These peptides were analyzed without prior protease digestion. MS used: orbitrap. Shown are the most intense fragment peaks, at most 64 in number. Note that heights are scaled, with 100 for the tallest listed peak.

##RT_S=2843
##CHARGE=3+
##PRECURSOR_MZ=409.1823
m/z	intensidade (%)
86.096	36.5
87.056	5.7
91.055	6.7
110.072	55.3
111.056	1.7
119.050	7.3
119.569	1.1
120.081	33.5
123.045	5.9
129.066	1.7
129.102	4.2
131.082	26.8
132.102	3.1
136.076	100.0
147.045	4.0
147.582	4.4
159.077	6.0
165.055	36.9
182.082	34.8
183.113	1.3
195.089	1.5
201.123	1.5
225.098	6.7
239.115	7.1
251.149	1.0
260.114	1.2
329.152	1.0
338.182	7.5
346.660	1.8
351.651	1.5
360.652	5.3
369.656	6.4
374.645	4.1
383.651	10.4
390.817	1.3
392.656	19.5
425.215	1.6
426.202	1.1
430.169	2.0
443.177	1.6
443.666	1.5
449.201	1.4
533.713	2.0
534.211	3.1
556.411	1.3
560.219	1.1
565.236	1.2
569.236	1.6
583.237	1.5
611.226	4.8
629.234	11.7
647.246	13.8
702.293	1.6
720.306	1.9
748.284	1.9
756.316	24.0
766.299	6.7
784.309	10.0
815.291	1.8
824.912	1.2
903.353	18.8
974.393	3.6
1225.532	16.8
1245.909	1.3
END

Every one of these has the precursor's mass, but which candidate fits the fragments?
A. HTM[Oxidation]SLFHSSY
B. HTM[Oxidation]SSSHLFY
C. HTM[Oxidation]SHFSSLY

(B)
How many b and y ions does each candidate match? 2 for A, 8 for B and 2 for C.

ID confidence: 99%
Peaks accounted for:
  136.076 Y immonium
  110.072 H immonium
  86.096 L/I immonium
  182.082 y1
  120.081 F immonium
  756.316 a7
  392.656 b7 2+
  1225.532 parent
  647.246 b6
  629.234 b6-H2O
  383.651 b7-H2O 2+
  784.309 b7
  338.182 internal-SHL
  239.115 b2
  225.098 internal-SH
  766.299 b7-H2O
  720.306 b7-CH4SO
  111.056 b2-H2O 2+
  425.215 internal-SSHL
  449.201 b8 2+
  560.219 b5
  329.152 y2
  251.149 internal-HL